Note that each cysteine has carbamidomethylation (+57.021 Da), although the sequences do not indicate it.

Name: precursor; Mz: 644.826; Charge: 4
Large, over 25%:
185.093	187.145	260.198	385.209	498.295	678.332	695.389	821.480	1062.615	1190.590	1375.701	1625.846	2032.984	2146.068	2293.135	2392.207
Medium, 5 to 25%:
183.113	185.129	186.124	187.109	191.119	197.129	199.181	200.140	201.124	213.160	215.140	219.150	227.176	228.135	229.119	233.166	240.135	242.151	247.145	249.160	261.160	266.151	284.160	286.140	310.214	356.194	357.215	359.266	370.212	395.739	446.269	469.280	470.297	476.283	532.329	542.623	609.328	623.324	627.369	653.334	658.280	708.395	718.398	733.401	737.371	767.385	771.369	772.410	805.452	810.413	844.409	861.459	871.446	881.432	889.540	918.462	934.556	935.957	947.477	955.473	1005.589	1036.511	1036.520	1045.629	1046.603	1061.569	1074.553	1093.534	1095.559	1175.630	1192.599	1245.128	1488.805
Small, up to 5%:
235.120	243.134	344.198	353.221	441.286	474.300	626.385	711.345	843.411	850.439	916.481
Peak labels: y4 (532.329), y5 (695.389), y6 (810.413), y8 (1036.511), y9 (1093.534), y10 (1190.590), y12 (1375.701), y13 (1488.805), y14 (1625.846), y14+++ (542.623), y17 (2032.984), y17+++ (678.332), y18 (2146.068), y19 (2293.135), y20 (2392.207), y21++ (1245.128), b2 (185.093), b3 (284.160), b3-H2O (266.151), b21-H2O++ (1192.599), internal PVF (344.198)
Match: SPVFLYEDHLGKPGPEDYPLFR, probability 99%
Formula: C122H174N28O34 | Backbone bonds with an ion: 14 of 21 | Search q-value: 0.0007 | From protein: Collagen alpha-1(V) chain isoform X2 (col5a1, A0AC58ICA1) | Location: 133-154 | Measured neutral mass: 2575.275 Da

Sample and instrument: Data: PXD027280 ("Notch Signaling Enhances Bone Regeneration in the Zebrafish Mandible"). The sample under study is from Danio rerio. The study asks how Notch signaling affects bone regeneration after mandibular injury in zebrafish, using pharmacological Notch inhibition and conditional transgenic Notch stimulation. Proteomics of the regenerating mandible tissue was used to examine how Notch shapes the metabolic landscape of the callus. Sample conditions: material: regenerating mandible tissue. Digestion of the proteins employed trypsin. The mass spectrometer was Q Exactive HF. Processing: isotope clusters collapsed and converted to charge 1; other peaks left as measured.